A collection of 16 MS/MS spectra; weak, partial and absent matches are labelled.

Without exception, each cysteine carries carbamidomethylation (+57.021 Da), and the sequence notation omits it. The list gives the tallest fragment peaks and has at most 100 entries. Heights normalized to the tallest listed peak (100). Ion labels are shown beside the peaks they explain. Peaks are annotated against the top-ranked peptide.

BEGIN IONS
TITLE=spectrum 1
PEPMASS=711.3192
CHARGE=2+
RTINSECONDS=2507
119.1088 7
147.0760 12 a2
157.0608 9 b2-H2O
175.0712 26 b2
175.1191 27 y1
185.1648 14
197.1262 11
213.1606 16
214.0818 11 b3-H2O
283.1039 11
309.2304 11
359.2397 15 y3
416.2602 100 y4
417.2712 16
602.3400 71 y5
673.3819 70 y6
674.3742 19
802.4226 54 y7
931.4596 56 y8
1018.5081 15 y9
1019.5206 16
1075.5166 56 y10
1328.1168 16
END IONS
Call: SSGN[Deamidated]GSEEAWGALR
ID confidence: almost certain, 99%
Close rivals: none found
Chemical formula: C58H88N18O24
Neutral mass: 1420.624 Da
Stretches of unproven order: G3-N4, A12-L13

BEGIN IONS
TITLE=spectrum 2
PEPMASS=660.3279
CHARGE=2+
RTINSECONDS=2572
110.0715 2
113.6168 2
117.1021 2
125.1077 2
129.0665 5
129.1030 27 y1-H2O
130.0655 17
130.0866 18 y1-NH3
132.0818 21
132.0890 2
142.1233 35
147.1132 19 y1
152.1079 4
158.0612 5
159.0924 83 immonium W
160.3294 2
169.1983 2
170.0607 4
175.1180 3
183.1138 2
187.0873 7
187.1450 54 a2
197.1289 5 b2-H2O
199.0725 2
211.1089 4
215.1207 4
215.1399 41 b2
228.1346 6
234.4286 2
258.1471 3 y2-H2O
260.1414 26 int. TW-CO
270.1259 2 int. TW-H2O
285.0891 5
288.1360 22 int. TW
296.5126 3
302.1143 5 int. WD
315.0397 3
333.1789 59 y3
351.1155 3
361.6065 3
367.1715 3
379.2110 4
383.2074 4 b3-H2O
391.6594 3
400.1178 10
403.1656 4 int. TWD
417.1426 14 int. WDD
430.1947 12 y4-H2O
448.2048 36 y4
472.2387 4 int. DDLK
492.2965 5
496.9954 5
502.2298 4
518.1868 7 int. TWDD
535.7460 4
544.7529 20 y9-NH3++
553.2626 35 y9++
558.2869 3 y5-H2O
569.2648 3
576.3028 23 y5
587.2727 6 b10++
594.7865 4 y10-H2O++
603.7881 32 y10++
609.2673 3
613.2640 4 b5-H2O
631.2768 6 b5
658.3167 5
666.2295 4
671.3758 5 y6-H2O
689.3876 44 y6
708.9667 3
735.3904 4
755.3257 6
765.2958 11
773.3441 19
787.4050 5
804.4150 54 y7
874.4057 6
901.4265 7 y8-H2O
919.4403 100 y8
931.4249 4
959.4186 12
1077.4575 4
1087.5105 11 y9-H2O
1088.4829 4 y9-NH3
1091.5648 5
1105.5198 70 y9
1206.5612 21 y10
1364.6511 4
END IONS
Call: ITWDDLKDGEK
ID confidence: almost certain, 99%
Close rivals: none found
Chemical formula: C58H90N14O21
Neutral mass: 1318.641 Da
Stretches of unproven order: G9-E10

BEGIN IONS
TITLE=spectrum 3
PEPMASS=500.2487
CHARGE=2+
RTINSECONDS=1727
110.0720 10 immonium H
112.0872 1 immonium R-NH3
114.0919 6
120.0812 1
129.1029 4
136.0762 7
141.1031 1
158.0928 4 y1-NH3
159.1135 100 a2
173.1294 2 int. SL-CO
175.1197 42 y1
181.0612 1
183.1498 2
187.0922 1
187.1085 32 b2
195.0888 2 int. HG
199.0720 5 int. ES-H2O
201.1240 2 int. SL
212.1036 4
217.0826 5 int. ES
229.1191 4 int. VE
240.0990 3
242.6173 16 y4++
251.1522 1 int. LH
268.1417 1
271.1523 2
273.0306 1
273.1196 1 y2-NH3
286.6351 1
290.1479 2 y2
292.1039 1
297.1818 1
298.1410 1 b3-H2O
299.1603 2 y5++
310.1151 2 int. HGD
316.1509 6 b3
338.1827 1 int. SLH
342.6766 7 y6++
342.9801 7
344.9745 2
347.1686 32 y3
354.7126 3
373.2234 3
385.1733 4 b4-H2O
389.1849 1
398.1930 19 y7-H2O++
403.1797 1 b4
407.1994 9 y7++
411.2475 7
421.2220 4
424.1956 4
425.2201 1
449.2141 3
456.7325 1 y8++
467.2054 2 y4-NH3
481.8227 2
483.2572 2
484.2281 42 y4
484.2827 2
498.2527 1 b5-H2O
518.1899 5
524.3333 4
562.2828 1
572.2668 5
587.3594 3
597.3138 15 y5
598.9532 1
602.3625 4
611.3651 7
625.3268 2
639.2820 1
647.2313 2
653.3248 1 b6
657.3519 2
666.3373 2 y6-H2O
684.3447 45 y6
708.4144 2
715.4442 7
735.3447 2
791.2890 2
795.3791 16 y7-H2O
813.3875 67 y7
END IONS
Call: SVESLHGDR
ID confidence: almost certain, 99%
Close rivals: none found
Chemical formula: C40H66N14O16
Neutral mass: 998.483 Da
Stretches of unproven order: none

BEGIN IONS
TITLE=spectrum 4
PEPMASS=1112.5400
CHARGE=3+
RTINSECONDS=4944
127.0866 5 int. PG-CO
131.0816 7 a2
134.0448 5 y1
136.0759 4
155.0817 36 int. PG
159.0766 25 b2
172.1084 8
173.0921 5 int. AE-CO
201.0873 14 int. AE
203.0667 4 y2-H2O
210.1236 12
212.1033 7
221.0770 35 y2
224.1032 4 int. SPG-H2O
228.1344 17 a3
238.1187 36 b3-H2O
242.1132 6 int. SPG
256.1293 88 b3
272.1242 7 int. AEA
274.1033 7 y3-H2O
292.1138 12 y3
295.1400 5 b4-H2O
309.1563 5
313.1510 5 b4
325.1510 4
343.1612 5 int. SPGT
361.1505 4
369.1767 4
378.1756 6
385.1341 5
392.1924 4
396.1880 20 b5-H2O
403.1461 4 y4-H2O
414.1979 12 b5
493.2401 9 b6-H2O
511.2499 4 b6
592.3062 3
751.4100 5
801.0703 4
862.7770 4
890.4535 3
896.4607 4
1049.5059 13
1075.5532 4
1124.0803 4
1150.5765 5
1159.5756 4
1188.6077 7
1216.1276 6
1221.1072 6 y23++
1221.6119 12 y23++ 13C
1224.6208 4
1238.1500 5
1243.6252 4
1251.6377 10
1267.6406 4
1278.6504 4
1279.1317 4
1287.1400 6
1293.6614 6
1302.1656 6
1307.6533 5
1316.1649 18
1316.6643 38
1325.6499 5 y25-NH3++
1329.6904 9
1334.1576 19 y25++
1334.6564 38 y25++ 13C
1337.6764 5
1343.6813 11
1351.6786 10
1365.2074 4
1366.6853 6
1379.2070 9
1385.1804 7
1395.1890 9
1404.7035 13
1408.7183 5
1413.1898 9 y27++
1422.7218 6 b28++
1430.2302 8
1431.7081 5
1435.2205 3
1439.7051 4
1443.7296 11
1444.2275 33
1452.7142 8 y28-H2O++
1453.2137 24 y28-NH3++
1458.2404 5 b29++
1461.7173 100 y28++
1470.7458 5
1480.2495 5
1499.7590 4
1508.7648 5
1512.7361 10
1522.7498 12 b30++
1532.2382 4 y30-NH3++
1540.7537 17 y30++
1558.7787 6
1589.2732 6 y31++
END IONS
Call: ASPGTPGTPELRPTFSPAFSRPSAFSSLAEASD
ID confidence: highly likely, 90%
Close rivals: none found
Chemical formula: C147H223N39O50
Neutral mass: 3334.598 Da
Stretches of unproven order: A1-S2, G7-T8, P9-E10, L11-L28

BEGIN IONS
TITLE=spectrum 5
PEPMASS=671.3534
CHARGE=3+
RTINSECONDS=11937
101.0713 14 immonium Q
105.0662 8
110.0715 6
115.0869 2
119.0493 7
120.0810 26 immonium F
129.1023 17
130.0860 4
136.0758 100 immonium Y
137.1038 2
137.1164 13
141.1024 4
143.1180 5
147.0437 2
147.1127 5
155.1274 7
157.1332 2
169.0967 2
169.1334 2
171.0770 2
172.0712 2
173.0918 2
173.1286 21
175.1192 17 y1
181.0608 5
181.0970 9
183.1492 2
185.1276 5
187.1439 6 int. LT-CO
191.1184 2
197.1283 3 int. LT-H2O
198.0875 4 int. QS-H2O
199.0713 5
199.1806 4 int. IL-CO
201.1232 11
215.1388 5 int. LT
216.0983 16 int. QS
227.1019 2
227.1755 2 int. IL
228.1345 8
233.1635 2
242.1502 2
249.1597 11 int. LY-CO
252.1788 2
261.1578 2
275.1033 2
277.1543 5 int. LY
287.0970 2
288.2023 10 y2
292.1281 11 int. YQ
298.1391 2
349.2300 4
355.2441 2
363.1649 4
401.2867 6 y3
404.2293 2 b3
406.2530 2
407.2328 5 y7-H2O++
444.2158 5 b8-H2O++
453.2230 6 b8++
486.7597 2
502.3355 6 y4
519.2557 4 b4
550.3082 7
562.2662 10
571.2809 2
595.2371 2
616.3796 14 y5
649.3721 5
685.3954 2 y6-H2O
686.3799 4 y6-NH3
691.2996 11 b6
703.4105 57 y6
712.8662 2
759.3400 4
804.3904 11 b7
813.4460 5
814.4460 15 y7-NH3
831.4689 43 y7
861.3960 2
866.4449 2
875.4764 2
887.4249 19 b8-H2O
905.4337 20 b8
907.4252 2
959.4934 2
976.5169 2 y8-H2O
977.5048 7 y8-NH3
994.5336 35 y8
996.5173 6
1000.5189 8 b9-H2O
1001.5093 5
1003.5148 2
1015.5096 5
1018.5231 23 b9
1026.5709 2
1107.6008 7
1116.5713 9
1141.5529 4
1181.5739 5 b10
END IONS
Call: KFQDGDLTLYQSNTILR
ID confidence: almost certain, 99%
Close rivals: none found
Chemical formula: C89H142N24O29
Neutral mass: 2011.038 Da
Stretches of unproven order: K1-Q3, G5-D6

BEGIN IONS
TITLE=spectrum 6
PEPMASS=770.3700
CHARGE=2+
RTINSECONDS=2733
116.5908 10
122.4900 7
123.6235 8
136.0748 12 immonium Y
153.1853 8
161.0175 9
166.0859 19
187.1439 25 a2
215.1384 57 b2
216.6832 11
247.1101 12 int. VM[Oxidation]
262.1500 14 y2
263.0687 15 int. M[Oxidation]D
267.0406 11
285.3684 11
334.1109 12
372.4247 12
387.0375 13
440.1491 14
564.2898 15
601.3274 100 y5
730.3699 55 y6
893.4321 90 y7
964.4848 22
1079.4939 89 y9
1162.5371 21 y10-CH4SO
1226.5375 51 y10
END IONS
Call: TLVM[Oxidation]DAYEPEISR
ID confidence: almost certain, 99%
Close rivals: none found
Chemical formula: C66H106N16O24S
Neutral mass: 1538.725 Da
Stretches of unproven order: T1-L2, D5-A6, P9-I11, S12-R13

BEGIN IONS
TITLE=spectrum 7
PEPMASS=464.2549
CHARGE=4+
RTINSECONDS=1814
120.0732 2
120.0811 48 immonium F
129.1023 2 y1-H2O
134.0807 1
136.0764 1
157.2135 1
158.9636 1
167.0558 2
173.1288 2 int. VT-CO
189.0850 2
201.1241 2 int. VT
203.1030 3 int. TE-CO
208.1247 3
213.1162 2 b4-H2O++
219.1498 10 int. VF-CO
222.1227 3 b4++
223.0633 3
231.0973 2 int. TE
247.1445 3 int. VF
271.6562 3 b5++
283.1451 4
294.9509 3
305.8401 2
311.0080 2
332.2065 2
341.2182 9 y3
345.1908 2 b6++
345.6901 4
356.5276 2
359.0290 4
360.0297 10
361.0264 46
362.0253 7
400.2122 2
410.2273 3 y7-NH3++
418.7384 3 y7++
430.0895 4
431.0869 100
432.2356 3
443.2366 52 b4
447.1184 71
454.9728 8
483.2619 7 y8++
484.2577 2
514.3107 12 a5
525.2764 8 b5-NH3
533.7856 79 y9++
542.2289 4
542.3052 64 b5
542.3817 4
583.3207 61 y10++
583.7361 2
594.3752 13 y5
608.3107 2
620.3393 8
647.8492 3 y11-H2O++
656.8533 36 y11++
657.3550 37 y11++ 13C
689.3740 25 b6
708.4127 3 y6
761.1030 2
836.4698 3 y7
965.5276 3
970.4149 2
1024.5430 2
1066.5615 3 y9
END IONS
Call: RGTQVFVTEQNPRPPK
ID confidence: almost certain, 99%
Close rivals: none found
Chemical formula: C81H132N26O24
Neutral mass: 1852.990 Da
Stretches of unproven order: R1-Q4, P12-R13, P14-K16

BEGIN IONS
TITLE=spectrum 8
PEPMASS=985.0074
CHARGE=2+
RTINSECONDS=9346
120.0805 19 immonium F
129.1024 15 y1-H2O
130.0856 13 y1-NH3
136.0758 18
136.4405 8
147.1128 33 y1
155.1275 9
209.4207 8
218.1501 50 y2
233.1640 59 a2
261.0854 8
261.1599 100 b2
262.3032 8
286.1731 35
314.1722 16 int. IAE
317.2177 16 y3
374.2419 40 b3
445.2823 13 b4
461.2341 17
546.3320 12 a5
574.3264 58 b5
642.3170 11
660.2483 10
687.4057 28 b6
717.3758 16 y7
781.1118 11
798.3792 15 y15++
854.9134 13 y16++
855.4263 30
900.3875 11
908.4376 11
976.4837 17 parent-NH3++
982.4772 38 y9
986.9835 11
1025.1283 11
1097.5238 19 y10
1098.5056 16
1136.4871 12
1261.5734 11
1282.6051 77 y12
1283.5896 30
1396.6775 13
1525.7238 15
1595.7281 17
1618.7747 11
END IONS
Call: FIIAEIGQN[Deamidated]HQGDLDVAK
ID confidence: more likely than not, 65%
Close rivals: FIIAEIGQNHQ[Deamidated]GDLDVAK [less likely, 35%]
Neutral mass: 1968.000 Da

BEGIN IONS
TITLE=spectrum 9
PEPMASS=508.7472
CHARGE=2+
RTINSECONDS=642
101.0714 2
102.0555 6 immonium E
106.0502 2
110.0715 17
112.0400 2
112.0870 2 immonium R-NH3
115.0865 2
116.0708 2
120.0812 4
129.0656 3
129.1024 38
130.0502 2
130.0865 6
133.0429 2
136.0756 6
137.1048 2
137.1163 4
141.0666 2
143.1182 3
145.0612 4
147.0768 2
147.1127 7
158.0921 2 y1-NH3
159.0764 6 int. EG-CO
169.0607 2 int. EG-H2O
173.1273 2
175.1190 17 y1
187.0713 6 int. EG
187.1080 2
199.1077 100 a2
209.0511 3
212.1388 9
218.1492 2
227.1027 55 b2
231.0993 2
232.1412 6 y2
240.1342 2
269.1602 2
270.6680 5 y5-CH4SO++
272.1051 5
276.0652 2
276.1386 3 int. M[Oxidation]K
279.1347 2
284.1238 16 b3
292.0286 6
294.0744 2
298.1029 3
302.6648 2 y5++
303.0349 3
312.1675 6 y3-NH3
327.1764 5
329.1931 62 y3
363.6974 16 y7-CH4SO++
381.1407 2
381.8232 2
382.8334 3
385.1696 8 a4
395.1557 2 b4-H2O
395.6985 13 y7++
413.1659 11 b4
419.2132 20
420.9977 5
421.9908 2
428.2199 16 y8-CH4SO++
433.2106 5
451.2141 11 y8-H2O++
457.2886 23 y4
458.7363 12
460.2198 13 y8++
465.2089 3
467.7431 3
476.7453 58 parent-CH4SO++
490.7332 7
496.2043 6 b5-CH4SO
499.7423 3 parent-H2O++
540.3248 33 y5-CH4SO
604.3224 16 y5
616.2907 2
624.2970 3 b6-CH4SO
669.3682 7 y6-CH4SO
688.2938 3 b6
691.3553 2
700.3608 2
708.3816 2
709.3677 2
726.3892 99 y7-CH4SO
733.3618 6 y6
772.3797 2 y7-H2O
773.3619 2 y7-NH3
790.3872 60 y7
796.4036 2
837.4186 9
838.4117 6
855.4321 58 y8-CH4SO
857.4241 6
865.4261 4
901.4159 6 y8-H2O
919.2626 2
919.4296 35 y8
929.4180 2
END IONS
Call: PEGEM[Oxidation]KPGR
ID confidence: almost certain, 99%
Close rivals: none found
Chemical formula: C41H69N13O15S
Neutral mass: 1015.480 Da
Stretches of unproven order: none

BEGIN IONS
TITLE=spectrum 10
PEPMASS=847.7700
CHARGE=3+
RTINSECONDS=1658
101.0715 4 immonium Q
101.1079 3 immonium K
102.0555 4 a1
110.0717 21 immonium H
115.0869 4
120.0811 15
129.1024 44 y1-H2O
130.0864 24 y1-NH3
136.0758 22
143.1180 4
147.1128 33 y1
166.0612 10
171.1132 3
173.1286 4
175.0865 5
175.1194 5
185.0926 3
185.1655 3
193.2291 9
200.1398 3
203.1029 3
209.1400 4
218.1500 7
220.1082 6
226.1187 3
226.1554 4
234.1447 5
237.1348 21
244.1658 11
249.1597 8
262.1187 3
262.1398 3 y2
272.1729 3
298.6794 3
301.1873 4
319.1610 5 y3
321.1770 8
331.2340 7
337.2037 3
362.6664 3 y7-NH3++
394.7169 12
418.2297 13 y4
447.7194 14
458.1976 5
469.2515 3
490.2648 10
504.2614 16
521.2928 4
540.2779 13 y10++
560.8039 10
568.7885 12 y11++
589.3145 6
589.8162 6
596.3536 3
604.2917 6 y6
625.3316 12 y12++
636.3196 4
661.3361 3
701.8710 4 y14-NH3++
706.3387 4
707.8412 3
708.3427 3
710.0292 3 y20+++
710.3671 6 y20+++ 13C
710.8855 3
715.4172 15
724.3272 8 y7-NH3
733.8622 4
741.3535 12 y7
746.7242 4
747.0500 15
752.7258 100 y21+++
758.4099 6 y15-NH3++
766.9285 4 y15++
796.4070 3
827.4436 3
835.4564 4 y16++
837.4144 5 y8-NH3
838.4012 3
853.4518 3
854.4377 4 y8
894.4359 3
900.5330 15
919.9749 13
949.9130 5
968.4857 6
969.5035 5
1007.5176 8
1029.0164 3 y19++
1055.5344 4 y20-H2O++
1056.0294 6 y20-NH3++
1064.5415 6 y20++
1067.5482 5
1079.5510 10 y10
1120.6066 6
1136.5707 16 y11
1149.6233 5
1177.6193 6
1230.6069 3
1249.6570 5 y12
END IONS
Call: ERKAEEEHLGILGPQLHADVGDK
ID confidence: almost certain, 99%
Close rivals: none found
Chemical formula: C109H177N33O37
Neutral mass: 2540.288 Da
Stretches of unproven order: E1-R2, L9-I11, P14-Q15, A18-D19

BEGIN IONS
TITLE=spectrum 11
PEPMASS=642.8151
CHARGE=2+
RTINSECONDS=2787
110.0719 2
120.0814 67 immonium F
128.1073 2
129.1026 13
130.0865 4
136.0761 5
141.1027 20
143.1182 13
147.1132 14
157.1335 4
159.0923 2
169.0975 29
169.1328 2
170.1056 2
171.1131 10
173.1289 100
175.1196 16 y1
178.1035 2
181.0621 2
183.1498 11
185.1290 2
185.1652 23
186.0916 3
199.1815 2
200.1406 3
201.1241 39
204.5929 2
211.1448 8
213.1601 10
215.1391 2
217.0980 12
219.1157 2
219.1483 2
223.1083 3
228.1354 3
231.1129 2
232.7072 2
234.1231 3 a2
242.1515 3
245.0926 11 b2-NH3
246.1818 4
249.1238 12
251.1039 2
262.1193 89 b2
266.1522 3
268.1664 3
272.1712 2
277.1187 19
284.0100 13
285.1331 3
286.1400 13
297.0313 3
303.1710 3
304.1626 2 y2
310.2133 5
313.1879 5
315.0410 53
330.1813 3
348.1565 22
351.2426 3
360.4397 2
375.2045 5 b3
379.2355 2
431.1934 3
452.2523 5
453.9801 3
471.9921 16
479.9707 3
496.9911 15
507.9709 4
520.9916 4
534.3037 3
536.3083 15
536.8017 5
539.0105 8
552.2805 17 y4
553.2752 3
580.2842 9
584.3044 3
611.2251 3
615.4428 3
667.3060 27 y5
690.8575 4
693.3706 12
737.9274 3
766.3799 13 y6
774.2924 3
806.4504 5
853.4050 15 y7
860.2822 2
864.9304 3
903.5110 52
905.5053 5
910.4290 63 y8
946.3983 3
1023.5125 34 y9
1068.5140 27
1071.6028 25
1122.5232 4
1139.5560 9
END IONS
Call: FNIGSVDTFER
ID confidence: almost certain, 99%
Close rivals: none found
Chemical formula: C57H85N15O19
Neutral mass: 1283.616 Da
Stretches of unproven order: F1-N2, T8-F9

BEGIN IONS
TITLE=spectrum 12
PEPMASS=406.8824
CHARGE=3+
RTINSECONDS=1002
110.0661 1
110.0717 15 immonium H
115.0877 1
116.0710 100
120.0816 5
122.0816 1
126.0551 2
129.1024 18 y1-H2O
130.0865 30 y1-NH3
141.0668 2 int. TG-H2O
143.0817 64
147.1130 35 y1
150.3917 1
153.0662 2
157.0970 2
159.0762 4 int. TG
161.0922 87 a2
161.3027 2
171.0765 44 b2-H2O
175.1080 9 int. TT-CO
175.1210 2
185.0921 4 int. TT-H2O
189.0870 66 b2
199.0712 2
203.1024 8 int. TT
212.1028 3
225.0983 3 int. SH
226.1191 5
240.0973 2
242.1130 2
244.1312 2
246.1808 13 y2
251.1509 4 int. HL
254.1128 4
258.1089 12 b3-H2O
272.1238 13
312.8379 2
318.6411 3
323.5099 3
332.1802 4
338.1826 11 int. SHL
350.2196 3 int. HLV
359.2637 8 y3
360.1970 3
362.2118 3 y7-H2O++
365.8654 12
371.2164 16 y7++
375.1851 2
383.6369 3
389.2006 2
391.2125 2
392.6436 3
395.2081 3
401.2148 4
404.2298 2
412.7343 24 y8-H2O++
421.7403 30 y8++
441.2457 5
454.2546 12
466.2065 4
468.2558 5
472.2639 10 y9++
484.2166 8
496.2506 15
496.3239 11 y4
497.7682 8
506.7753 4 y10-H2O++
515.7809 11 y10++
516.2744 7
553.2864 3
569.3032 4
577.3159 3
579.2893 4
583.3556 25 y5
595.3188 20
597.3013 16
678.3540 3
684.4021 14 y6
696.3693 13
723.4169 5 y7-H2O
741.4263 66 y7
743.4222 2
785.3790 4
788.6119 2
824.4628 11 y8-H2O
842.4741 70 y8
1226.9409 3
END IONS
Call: STSTTGTSHLVK
ID confidence: almost certain, 99%
Close rivals: none found
Chemical formula: C50H87N15O20
Neutral mass: 1217.625 Da
Stretches of unproven order: S1-T2

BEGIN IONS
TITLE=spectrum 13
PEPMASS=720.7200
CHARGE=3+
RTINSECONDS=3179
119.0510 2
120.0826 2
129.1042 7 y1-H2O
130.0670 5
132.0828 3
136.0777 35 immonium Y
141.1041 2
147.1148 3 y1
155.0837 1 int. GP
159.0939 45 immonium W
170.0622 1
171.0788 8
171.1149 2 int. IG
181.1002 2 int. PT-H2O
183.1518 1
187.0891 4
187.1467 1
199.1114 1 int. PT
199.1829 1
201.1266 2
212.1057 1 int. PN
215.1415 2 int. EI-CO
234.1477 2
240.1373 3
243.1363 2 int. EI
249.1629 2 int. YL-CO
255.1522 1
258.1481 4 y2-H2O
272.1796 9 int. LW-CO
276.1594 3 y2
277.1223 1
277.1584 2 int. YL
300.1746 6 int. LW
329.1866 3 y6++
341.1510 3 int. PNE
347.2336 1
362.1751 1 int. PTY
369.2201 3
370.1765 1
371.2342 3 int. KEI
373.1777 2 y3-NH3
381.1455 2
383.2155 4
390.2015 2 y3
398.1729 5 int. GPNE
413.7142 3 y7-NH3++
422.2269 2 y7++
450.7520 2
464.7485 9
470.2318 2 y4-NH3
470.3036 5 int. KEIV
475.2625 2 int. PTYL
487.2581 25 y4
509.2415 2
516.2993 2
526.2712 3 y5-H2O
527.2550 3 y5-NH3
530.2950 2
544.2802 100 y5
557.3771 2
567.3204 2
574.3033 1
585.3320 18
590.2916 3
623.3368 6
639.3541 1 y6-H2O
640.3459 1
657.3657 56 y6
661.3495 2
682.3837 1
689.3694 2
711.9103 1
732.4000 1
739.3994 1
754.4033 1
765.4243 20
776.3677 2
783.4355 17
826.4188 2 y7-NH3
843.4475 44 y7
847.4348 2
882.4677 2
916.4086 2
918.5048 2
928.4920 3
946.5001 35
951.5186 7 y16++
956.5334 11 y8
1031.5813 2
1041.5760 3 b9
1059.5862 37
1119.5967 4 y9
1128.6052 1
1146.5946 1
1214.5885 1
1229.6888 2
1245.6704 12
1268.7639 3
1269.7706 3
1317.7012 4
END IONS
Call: [Carbamyl]-SKKEIVDPTYLWIGPNEK
ID confidence: almost certain, 99%
Close rivals: none found
Chemical formula: C99H154N24O30
Neutral mass: 2159.138 Da
Stretches of unproven order: S1-K2, K3-T9

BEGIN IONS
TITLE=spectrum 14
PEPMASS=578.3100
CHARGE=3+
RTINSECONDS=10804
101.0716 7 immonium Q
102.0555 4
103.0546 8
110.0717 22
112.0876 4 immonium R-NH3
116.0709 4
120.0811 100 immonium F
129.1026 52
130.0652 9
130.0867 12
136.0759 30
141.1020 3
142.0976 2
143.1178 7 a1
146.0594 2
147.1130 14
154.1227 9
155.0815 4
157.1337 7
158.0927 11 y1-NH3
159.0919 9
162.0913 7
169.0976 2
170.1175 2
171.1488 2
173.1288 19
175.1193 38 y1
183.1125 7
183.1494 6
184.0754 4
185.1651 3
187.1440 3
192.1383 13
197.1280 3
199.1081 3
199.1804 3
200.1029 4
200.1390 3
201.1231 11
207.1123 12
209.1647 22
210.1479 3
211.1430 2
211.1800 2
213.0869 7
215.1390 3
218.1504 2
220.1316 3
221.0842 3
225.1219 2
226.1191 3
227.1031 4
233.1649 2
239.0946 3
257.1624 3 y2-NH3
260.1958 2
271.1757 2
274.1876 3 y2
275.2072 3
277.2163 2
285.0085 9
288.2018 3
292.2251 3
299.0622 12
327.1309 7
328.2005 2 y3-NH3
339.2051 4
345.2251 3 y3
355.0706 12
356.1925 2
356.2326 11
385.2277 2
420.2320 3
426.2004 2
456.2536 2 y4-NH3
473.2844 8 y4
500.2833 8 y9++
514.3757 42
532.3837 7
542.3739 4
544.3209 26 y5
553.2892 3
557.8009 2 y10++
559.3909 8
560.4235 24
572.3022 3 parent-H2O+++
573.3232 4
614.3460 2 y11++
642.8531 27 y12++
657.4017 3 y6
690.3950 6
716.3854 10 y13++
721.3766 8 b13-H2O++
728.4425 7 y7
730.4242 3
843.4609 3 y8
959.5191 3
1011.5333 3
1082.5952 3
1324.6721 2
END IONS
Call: [Acetyl]-KMFGIDRDAIAQAVR
ID confidence: highly likely, 95%
Close rivals: none found
Chemical formula: C75H125N23O22S
Neutral mass: 1731.908 Da
Stretches of unproven order: K1-M2

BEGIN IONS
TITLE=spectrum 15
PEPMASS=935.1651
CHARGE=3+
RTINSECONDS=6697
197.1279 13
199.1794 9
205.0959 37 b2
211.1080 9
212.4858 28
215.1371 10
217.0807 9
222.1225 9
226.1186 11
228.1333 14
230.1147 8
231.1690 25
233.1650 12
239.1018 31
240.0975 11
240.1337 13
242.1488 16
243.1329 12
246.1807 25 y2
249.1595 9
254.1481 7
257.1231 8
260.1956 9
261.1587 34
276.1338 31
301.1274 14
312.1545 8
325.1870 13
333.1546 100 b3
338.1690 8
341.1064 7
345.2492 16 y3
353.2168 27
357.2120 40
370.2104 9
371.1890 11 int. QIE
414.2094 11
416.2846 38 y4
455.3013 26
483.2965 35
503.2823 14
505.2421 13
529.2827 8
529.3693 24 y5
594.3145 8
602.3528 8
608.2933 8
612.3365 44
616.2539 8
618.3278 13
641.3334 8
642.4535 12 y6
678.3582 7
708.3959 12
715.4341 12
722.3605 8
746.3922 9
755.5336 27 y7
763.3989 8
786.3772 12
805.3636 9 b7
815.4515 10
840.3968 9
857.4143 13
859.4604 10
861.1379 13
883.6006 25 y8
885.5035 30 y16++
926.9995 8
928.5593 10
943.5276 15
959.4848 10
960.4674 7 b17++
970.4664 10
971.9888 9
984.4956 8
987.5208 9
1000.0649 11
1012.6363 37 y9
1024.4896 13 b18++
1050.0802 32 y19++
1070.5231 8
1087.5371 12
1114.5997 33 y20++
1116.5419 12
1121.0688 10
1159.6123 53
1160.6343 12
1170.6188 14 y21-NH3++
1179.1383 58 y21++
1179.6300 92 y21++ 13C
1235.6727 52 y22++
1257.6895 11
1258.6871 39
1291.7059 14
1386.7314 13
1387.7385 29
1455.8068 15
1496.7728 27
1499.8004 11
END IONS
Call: GFQIEETIDRETSGNLEQLLLAVVK picked at isotope +1
ID confidence: highly likely, 90%
Close rivals: none found
Chemical formula: C123H204N32O42
Neutral mass: 2802.473 Da (M+1 peak)
Stretches of unproven order: G1-F2, I8-D9, R10-L16, V24-K25

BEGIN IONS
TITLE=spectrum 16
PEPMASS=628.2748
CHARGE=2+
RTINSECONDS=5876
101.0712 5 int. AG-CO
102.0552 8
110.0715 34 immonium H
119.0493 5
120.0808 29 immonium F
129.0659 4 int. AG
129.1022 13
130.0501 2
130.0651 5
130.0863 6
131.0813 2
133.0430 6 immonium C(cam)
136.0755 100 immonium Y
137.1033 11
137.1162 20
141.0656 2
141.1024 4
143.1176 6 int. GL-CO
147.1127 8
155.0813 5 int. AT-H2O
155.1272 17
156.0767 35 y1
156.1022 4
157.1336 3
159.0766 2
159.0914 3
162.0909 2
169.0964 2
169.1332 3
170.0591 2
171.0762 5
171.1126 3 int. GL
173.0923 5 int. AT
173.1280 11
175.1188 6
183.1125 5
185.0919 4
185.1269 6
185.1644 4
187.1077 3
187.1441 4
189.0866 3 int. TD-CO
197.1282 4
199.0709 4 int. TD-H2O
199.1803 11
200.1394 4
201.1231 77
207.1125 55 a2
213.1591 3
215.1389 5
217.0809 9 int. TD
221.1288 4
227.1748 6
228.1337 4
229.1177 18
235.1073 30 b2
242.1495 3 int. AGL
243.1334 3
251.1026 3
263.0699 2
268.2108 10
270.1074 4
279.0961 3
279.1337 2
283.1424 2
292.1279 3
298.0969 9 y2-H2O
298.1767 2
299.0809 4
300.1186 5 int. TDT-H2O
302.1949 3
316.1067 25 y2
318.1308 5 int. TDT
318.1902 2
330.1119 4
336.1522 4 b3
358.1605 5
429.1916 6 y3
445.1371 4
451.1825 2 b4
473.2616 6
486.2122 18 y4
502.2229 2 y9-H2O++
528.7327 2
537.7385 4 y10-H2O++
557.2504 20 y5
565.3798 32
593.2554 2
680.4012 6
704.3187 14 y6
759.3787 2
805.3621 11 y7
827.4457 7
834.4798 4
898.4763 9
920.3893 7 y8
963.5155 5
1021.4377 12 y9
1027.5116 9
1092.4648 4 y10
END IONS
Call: YATDTFAGLCH
ID confidence: almost certain, 99%
Close rivals: none found
Chemical formula: C55H78N14O18S
Neutral mass: 1254.535 Da
Stretches of unproven order: none

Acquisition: The sample is from Homo sapiens. Fragmentation mode: HCD.